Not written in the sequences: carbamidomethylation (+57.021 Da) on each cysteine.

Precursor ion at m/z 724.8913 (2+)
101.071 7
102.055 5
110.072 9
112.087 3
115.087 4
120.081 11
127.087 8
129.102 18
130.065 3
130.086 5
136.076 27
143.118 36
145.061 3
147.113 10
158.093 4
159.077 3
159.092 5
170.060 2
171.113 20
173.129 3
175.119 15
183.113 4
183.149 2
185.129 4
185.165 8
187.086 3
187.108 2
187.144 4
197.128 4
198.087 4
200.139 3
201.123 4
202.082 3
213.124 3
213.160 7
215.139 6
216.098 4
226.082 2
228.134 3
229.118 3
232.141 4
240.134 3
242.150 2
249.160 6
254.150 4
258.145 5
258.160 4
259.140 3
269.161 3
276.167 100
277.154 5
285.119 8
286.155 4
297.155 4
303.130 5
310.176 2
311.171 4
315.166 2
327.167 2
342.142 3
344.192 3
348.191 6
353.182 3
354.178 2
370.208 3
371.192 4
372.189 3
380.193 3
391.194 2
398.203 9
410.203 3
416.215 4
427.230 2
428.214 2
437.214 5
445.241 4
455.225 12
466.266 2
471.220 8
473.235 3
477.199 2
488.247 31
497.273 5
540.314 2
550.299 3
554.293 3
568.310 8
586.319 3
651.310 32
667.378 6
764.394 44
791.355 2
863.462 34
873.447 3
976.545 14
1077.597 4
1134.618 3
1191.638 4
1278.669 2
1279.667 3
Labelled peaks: 175.119: y1, 276.167: y2, 391.194: y3, 488.247: y4, 651.310: y5, 764.394: y6, 863.462: y7, 976.545: y8, 1077.597: y9, 1134.618: y10, 1191.638: y11, 1278.669: y12, 171.113: b2, 258.145: b3, 315.166: b4, 372.189: b5, 473.235: b6, 586.319: b7, 158.093: y1-NH3, 258.160: y2-H2O, 259.140: y2-NH3, 471.220: y4-NH3, 240.134: b3-H2O, 297.155: b4-H2O, 354.178: b5-H2O, 455.225: b6-H2O, 568.310: b7-H2O, 667.378: b8-H2O, 143.118: a2, 344.192: a5, 445.241: a6, 145.061: int SG, 159.077: int GT, 173.129: int LS-CO, 183.113: int LS-H2O, 185.165: int LV-CO, 187.144: int TL-CO, 197.128: int TL-H2O, 198.087: int GGT-H2O, 201.123: int LS, 202.082: int SGG, 213.160: int LV, 215.139: int TL, 216.098: int GGT, 249.160: int LY-CO, 277.154: int LY, 303.130: int SGGT, 477.199: int YPDT, 112.087: immonium R-NH3, 136.076: immonium Y, 1279.667: y12 13C
Call: GLSGGTLVLYPDTR - 99%
PTMs: none | Chemical formula: C64H105N17O21 | Calculated monoisotopic mass: 1447.7671 Da | Mass error: +0.7 ppm | Intensity explained: 70% | Cleavages seen: 12 of 13 | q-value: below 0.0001 | Protein: Glutamate synthase [NADPH] large chain (gltB, B6EKZ4) | Residues whose order the peaks leave open: G1-L2

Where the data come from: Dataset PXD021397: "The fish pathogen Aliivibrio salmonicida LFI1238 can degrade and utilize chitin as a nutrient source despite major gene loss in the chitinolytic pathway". Biological source: Aliivibrio salmonicida LFI1238. Recorded for this sample: strain: LFI1238; medium: minimal medium with 1% beta-chitin as sole carbon source; time: mid-exponential phase. The proteins had been digested by trypsin. The instrument in this experiment was Q Exactive; ions were fragmented by HCD.